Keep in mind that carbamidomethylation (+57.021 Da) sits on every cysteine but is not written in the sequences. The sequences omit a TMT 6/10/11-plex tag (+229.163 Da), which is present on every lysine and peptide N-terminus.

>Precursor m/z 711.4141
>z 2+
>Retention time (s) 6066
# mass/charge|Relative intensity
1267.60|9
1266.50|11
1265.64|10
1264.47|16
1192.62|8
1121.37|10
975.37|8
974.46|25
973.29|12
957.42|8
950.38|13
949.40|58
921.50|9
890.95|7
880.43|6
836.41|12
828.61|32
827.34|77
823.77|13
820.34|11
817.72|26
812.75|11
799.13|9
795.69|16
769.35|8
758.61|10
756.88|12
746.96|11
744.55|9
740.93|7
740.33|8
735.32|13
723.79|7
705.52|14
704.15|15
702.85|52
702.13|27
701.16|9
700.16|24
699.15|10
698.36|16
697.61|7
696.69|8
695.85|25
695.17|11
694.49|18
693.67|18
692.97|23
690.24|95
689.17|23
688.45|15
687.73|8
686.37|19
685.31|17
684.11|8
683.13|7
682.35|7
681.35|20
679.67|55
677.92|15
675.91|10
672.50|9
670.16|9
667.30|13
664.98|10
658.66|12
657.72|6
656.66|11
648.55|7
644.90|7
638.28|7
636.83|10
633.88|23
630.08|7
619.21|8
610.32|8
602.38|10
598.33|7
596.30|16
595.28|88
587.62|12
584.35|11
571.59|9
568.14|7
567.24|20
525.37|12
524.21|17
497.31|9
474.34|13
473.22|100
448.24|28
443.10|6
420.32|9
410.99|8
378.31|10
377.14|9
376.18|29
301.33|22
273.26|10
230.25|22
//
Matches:
#1 AFFPQEPK (confidence 95%)
Modifications: only the fixed ones; Elemental formula: C63[13C]8H106N12[15N]2O16; Monoisotopic mass: 1420.8120 Da; Explained intensity: 30%; Bonds covered: 5 of 7; Taxon: Mus musculus; Order not shown by the fragments: A1-F2, P4-Q5
Peak labels: 376.18 y1; 377.14 y1 isotope; 448.24 b2; 473.22 y2; 474.34 y2 isotope; 567.24 a3; 595.28 b3; 596.30 b3 isotope; 602.38 y3; 820.34 b5; 827.34 y5; 949.40 b6; 950.38 b6 isotope; 957.42 y6-NH3; 974.46 y6; 975.37 y6 isotope

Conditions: The study covers Homo sapiens and Mus musculus. Recorded for this sample: material: hippocampus; tmt channels: Ubqln2 knockout and wild type littermates mixed; method: TMT10-plex SPS-MS3, Orbitrap Fusion; fraction: 3. Digestion: trypsin. Fragmentation technique: CID. Fragment masses are of low resolution, good to about 0.5 m/z.